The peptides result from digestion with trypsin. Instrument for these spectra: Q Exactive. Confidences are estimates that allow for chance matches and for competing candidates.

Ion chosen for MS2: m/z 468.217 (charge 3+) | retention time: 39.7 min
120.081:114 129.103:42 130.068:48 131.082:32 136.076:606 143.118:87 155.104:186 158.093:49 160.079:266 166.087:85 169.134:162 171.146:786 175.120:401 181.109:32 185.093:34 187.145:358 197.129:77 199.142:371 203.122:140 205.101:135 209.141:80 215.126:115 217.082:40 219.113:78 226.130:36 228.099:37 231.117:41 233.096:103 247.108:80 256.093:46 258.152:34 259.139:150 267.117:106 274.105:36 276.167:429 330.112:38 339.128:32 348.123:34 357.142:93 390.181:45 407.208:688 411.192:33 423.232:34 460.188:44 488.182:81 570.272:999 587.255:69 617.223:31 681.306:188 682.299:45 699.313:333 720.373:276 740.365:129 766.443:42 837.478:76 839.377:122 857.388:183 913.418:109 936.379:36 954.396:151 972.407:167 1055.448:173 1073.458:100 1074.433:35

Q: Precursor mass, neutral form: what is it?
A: Result 1401.629 Da; calc: (m/z − 1.00728) × 3.

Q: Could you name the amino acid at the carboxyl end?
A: Arginine, symbol R.

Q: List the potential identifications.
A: VVMTDGTEYMTR (confidence 0.99)

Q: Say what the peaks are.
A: 136.076 Imm-Y | 158.093 y1-NH3 | 175.120 y1 | 199.142 b2 | 203.122 int(VM-CO) | 205.101 int(MT-CO) | 217.082 int(TD) | 231.117 int(VM) | 233.096 int(MT) | 256.093 int(TDG-H2O) | 259.139 y2-NH3 | 274.105 int(TDG) | 276.167 y2 | 330.112 int(MTD-H2O) | 348.123 int(MTD) | 390.181 y3-NH3 | 407.208 y3 | 570.272 y4 | 681.306 y5-H2O | 699.313 y5 | 839.377 y7-H2O | 857.388 y7 | 954.396 y8-H2O | 972.407 y8 | 1055.448 y9-H2O | 1073.458 y9

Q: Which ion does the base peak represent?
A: The ion y4 gives the peak at m/z 570.272; it corresponds to the last 4 residues (YMTR), charge 1+.